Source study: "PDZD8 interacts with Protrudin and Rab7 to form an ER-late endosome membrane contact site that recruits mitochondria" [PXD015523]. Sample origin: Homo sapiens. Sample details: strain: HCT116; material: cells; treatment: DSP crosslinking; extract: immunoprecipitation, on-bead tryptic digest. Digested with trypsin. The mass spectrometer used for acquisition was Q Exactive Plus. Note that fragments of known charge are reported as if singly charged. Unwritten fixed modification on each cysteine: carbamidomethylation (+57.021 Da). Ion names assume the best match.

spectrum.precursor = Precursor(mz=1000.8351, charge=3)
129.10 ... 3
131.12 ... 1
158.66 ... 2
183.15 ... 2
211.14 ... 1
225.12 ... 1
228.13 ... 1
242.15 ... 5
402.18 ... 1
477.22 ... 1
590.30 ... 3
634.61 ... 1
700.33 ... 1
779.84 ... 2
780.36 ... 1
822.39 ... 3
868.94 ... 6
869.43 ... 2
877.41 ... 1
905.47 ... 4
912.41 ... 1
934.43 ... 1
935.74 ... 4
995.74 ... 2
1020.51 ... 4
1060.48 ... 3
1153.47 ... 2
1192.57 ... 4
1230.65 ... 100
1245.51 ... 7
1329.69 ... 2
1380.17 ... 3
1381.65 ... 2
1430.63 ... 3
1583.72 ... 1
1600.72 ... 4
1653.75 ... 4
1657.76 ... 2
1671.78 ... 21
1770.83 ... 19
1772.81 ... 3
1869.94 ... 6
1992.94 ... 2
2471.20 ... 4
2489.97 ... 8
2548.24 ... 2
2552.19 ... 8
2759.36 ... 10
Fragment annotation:
477.22  y(4)
590.30  y(5)
905.47  y(8)
1020.51  y(9)
1230.65  y(11)
1329.69  y(12)
2759.36  y(25)
1380.17  y(25) 2+
242.15  b(2)
402.18  b(3)
1060.48  b(9)
700.33  b(12) 2+
1600.72  b(14)
1671.78  b(15)
1770.83  b(16)
225.12  b(2)-NH3
1381.65  b(12)-H2O
1583.72  b(14)-NH3
1653.75  b(15)-H2O
877.41  b(16)-NH3 2+
183.15  internal PL-CO
211.14  internal PL
Best match: IQCQSSEARPLESNAVPIDTTIIMNGR
Confidence: very likely
Monoisotopic mass: 2999.4805 Da | Mass error: +1.0 ppm | Intensity explained: 70% | Backbone bonds with an ion: 11 of 26 | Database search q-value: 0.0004 | From protein: Disintegrin and metalloproteinase domain-containing protein 19 (ADAM19, Q9H013) | Taxon: Homo sapiens | Precursor neutral mass: 2999.483 Da